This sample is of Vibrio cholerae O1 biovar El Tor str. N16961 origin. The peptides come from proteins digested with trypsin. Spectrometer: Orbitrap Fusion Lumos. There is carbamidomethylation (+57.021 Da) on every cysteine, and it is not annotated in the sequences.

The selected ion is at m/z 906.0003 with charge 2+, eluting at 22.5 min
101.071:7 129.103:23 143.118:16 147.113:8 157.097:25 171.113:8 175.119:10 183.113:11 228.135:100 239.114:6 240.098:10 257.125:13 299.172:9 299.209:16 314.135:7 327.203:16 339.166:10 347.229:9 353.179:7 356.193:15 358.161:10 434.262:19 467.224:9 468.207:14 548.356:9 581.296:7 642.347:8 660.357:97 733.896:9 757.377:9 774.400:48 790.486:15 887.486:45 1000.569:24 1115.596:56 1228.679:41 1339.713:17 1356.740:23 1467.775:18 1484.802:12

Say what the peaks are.
m/z 147.113: y1 +K
m/z 347.229: y3 +SL
m/z 434.262: y4 +S
m/z 660.357: y6 +PE
m/z 774.400: y7 +N
m/z 887.486: y8 +L
m/z 1000.569: y9 +I
m/z 1115.596: y10 +D
m/z 1228.679: y11 +L
m/z 1356.740: y12 +Q
m/z 1484.802: y13 +Q
m/z 157.097: b2 +GV
m/z 228.135: b3 +A
m/z 327.203: b4 +V
m/z 642.347: y6-H2O
m/z 757.377: y7-NH3
m/z 1339.713: y12-NH3
m/z 1467.775: y13-NH3
m/z 733.896: y13-H2O++
m/z 129.103: a2
m/z 299.209: a4
m/z 143.118: int VA-CO
m/z 171.113: int VA
m/z 257.125: int QQ
m/z 299.172: int AVQ
m/z 314.135: int PES
m/z 356.193: int VQQ
m/z 101.071: imm Q

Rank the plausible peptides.
* GVAVQQLDILNPESSLK (high)